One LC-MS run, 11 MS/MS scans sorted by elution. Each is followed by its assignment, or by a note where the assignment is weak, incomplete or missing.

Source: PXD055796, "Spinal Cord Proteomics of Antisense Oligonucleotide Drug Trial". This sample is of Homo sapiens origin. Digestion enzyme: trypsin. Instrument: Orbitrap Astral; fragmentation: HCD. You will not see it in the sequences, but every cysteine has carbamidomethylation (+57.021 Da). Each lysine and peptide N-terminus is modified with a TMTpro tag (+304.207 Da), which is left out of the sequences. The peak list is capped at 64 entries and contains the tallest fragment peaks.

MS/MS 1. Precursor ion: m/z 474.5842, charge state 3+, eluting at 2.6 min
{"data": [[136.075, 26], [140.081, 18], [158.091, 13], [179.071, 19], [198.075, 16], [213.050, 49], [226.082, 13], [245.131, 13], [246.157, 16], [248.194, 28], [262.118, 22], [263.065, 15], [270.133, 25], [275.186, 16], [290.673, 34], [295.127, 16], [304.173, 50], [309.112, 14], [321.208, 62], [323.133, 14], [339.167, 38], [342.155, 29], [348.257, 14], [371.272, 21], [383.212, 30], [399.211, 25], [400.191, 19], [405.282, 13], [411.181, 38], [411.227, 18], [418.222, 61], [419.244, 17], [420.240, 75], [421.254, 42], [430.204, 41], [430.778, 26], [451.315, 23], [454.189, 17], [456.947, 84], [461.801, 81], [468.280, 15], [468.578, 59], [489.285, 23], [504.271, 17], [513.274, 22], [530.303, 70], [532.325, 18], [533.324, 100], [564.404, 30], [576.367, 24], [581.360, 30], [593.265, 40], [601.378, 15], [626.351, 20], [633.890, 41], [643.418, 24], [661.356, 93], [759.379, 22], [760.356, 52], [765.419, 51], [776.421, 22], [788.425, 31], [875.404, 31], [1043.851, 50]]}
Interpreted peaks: 530.303 -> y4, 760.356 -> y6, 420.240 -> b1, 533.324 -> b2, 158.091 -> y1-NH3, 399.211 -> y3-H2O, 400.191 -> y3-NH3, 513.274 -> y4-NH3, 759.379 -> b4-NH3, 468.578 -> p-NH3+++
Matches: {"DLQDDIQNR at M+1": "very high, 99%"}
Residues whose order the peaks leave open: I6-R9

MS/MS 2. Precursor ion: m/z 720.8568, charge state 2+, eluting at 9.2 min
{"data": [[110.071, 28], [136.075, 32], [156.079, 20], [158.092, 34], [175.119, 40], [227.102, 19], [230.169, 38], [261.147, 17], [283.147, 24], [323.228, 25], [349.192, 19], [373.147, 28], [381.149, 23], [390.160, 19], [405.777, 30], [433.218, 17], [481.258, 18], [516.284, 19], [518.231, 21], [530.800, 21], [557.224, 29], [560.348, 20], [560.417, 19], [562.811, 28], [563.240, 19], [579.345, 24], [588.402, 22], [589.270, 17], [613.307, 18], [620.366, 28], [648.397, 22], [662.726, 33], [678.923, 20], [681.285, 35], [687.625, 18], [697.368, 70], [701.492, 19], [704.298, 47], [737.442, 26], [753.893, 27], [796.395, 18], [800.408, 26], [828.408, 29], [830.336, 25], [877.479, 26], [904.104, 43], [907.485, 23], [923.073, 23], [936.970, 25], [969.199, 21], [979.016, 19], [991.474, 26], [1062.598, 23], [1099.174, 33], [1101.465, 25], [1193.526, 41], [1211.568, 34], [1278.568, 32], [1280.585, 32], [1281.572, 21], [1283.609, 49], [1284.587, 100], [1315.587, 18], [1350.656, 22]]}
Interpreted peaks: 175.119 -> y1, 613.307 -> y4, 697.368 -> b3, 828.408 -> b4, 991.474 -> b5, 158.092 -> y1-NH3, 433.218 -> y3-NH3, 800.408 -> a4, 136.075 -> Imm-Y
Matches: {"MNFMYFQR": "high, 95%"}
Residues whose order the peaks leave open: M1-F3, F6-Q7

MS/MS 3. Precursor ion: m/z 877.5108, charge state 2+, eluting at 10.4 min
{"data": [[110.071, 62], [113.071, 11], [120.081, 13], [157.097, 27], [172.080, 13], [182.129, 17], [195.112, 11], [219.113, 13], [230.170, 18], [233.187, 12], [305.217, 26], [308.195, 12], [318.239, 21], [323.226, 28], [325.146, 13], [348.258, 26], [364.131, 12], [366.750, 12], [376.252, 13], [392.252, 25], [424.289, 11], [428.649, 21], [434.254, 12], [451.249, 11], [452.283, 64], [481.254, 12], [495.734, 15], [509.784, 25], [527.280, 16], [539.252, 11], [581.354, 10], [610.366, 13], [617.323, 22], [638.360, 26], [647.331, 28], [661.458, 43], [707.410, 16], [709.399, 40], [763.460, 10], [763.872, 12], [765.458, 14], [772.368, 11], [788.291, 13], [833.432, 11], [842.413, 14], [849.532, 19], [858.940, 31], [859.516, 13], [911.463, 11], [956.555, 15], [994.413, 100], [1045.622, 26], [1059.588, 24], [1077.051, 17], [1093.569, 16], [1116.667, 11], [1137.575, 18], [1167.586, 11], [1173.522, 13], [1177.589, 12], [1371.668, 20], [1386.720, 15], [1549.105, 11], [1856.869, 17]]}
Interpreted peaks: 661.458 -> y3, 1045.622 -> y7, 1116.667 -> y8, 452.283 -> b1, 638.360 -> b2, 709.399 -> b3, 1093.569 -> b7, 424.289 -> a1, 610.366 -> a2, 120.081 -> Imm-F, 305.217 -> tag ion
Matches: {"FWAPESAPLK": "low, 50%", "other": "low, 50%"}

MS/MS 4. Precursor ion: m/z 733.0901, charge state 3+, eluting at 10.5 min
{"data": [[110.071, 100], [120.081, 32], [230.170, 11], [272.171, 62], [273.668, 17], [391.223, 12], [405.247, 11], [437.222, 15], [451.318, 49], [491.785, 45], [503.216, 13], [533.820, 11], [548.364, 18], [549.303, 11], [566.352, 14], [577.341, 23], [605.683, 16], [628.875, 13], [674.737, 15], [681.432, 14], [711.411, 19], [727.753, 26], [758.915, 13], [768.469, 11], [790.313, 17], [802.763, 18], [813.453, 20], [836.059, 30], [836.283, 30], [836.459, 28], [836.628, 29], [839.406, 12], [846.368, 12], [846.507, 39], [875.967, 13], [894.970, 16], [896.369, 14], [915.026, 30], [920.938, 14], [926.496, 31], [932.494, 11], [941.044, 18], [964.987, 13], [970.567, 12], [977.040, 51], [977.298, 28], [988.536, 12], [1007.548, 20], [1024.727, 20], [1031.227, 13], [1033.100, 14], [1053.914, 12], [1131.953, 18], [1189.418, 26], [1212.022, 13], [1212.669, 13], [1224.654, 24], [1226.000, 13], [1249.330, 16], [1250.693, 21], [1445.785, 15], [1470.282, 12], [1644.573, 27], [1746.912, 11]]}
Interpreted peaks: 451.318 -> y1, 681.432 -> y3, 768.469 -> y4, 491.785 -> b6++, 549.303 -> y7-NH3++, 110.071 -> Imm-H, 120.081 -> Imm-F
Matches: {"QIADIHVAFQSMVK at M+2": "low, 40%", "other": "low, 60%"}

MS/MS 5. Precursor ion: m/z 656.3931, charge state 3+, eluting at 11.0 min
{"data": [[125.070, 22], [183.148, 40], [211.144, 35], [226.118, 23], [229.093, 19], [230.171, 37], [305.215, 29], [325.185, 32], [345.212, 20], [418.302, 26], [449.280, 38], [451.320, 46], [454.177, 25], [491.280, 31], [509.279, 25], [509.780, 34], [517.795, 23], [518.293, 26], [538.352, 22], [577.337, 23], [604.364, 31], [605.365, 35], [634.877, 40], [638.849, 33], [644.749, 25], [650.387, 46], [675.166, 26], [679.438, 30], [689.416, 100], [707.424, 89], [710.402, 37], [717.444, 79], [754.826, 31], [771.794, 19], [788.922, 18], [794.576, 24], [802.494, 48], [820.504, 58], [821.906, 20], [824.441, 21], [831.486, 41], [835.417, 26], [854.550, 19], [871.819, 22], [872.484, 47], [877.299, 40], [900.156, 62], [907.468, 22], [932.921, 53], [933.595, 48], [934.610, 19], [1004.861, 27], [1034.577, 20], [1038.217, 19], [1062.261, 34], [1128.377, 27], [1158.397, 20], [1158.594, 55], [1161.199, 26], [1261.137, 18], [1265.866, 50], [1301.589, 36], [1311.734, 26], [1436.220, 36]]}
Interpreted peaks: 451.320 -> y1, 538.352 -> y2, 710.402 -> y4, 824.441 -> y5, 1034.577 -> y7, 517.795 -> y7++, 418.302 -> b1, 707.424 -> b4, 820.504 -> b5, 933.595 -> b6, 509.279 -> y7-NH3++, 689.416 -> b4-H2O, 802.494 -> b5-H2O, 650.387 -> p-H2O+++, 325.185 -> int(PIN), 305.215 -> tag ion, 518.293 -> y7++ 13C
Matches: {"ITTSLLPINN(deam)GSK": "high, 95%"}
Residues whose order the peaks leave open: T2-S4, P7-I8, N10-G11

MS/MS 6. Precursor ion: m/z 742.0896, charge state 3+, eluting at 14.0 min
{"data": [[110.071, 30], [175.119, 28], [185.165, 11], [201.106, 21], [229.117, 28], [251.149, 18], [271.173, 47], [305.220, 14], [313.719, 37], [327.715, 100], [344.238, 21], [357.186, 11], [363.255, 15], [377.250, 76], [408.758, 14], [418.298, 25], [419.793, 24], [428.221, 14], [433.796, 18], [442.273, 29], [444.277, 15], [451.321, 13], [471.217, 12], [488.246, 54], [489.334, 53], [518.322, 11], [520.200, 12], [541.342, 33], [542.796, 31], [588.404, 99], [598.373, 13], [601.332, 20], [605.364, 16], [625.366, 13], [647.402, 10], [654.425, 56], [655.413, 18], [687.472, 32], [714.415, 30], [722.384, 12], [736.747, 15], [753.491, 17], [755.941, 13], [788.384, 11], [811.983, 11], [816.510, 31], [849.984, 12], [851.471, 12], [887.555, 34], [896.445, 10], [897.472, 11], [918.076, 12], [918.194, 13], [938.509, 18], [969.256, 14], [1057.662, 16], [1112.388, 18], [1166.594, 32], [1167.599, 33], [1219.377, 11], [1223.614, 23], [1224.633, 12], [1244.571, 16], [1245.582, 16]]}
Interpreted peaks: 175.119 -> y1, 488.246 -> y4, 601.332 -> y5, 714.415 -> y6, 851.471 -> y7, 938.509 -> y8, 1166.594 -> y10, 1223.614 -> y11, 418.298 -> b1, 489.334 -> b2, 588.404 -> b3, 687.472 -> b4, 816.510 -> b5, 887.555 -> b6, 1057.662 -> b8, 471.217 -> y4-NH3, 110.071 -> Imm-H, 1167.599 -> y10 13C
Matches: {"LAVVEALGPMSHLLPSER at M+1": "very high, 99%"}
Residues whose order the peaks leave open: P9-M10, P15-E17

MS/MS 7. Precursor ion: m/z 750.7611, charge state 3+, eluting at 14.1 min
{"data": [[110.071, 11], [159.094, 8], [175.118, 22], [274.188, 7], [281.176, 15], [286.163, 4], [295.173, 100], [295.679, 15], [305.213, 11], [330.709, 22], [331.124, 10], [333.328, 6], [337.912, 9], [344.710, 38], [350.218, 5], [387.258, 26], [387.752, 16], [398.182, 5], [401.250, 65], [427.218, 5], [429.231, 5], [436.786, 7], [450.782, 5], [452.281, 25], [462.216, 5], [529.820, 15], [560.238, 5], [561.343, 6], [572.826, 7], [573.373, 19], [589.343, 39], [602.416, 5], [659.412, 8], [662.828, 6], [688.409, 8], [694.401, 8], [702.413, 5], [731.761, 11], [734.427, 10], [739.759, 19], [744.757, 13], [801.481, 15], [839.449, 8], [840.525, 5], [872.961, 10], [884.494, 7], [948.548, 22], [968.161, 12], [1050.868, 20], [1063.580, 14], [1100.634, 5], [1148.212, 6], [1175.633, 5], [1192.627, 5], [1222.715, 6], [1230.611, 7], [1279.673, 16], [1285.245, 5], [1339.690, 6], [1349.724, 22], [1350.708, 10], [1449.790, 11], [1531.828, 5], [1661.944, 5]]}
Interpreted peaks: 175.118 -> y1, 274.188 -> y2, 573.373 -> y5, 702.413 -> y6, 948.548 -> y8, 1063.580 -> y9, 1349.724 -> y12, 452.281 -> b1, 589.343 -> b2, 295.173 -> b2++, 688.409 -> b3, 344.710 -> b3++, 801.481 -> b4, 401.250 -> b4++, 450.782 -> b5++, 529.820 -> b7++, 561.343 -> a2, 744.757 -> p-NH3+++, 331.124 -> int(SQD), 350.218 -> int(HVL), 429.231 -> int(ESVL), 110.071 -> Imm-H, 305.213 -> tag ion
Matches: {"FHVLVASQDFVESVLVR at M+1": "very high, 98%"}
Residues whose order the peaks leave open: A6-S7, F10-V11, S13-L15

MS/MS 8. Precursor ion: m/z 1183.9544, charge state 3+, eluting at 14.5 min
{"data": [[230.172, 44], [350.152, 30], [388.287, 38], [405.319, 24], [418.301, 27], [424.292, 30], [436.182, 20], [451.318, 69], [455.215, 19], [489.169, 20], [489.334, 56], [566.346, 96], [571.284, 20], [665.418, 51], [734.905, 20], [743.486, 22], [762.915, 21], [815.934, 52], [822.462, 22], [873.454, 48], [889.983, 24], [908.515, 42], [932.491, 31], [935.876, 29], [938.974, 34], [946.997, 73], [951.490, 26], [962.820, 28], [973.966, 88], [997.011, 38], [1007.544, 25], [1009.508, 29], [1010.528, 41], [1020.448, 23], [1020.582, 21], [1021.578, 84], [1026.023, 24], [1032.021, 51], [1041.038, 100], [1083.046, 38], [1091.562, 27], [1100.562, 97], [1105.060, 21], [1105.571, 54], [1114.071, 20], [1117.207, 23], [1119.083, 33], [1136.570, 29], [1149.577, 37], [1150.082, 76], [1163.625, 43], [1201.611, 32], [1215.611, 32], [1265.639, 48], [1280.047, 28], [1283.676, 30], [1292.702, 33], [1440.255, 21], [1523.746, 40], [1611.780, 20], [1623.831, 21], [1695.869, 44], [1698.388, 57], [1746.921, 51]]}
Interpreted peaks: 451.318 -> y1, 566.346 -> y2, 665.418 -> y3, 908.515 -> y5, 1021.578 -> y6, 418.301 -> b1, 489.334 -> b2, 815.934 -> b12++, 997.011 -> b15++, 1114.071 -> b17++, 1149.577 -> b18++, 951.490 -> y14-NH3++, 1032.021 -> b16-NH3++, 1105.060 -> b17-H2O++, 1105.571 -> b17-NH3++, 350.152 -> int(FAM), 1150.082 -> b18++ 13C
Matches: {"IAPRPPNSAQMYNFTSFAMVLNEVDK at M+1": "moderate, 70%", "IAPRPPNSAQMYN(deam)FTSFAMVLNEVDK": "very low, 10%", "IAPRPPN(deam)SAQMYNFTSFAMVLNEVDK": "very low, 5%"}

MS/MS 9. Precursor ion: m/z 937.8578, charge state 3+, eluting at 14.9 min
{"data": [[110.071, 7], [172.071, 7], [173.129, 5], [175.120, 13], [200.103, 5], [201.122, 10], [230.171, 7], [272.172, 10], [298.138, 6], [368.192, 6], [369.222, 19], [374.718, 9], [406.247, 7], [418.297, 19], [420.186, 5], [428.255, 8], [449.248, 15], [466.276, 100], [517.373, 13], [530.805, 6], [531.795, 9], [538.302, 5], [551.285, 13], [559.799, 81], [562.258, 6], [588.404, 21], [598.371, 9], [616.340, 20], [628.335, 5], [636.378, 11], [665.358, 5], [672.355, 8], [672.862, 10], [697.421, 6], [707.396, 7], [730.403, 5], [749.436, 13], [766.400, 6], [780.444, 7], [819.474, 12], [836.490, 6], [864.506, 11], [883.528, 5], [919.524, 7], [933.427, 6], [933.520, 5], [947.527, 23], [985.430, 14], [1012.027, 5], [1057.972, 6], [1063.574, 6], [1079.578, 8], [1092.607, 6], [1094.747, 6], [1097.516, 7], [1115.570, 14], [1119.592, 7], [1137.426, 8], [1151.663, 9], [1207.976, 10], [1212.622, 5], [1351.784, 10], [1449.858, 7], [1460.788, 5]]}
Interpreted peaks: 175.120 -> y1, 272.172 -> y2, 369.222 -> y3, 466.276 -> y4, 636.378 -> y6, 1449.858 -> y14, 418.297 -> b1, 517.373 -> b2, 588.404 -> b3, 819.474 -> b5, 947.527 -> b6, 449.248 -> y4-NH3
Matches: {"LVACAQNGLEVSLSSLNLAVPPPR at M+2": "high, 90%"}
Residues whose order the peaks leave open: C4-A5, N7-E10, V11-L18, A19-V20

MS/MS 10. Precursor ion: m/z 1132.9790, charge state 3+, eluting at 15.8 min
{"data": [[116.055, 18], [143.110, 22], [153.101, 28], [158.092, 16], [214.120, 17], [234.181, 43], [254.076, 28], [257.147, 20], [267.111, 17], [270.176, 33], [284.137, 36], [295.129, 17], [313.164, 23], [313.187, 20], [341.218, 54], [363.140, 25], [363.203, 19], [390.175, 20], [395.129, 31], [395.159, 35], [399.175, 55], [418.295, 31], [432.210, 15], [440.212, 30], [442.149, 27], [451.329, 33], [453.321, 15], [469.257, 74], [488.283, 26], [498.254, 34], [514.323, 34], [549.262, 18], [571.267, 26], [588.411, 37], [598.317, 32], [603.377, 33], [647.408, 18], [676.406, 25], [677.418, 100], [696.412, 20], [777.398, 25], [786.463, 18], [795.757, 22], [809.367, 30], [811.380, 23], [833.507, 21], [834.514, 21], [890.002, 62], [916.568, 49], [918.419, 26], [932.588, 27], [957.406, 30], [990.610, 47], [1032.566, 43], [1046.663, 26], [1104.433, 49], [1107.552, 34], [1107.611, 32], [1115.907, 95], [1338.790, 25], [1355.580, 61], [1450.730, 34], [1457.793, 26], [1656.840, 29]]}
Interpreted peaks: 451.329 -> y1, 677.418 -> y3, 418.295 -> b1, 647.408 -> b3, 833.507 -> b5, 932.588 -> b6, 834.514 -> b5 13C
Matches: {"LTQVSVLQYGSITTIDVPWNVVPEK at M+2": "very low, 30%", "other": "moderate, 70%"}

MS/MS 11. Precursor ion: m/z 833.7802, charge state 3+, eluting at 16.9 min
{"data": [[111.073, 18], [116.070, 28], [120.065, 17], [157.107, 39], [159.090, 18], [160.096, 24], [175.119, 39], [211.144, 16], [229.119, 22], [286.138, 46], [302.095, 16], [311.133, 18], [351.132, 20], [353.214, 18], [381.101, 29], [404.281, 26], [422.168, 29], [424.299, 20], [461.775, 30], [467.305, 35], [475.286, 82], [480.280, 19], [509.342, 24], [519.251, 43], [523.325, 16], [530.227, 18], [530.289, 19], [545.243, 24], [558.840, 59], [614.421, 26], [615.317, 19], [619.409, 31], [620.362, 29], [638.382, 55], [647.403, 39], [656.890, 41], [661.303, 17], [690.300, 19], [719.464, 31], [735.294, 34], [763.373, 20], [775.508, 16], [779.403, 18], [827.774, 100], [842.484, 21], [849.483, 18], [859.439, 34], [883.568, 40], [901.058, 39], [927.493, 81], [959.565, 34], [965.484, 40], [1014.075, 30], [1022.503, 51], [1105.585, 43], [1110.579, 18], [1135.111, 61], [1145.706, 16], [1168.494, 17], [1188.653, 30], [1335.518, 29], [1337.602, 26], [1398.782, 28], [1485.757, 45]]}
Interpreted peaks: 175.119 -> y1, 519.251 -> y4, 779.403 -> y6, 965.484 -> y7, 1022.503 -> y8, 1337.602 -> y11, 638.382 -> b3, 157.107 -> y1-H2O, 827.774 -> p-NH3+++, 286.138 -> int(VAD), 302.095 -> int(DEG), 159.090 -> Imm-W
Matches: {"FVSPLTLVADEGWFITENR at M+1": "high, 90%"}
Residues whose order the peaks leave open: F1-S3, P4-V8, A9-E11, F14-I15, T16-N18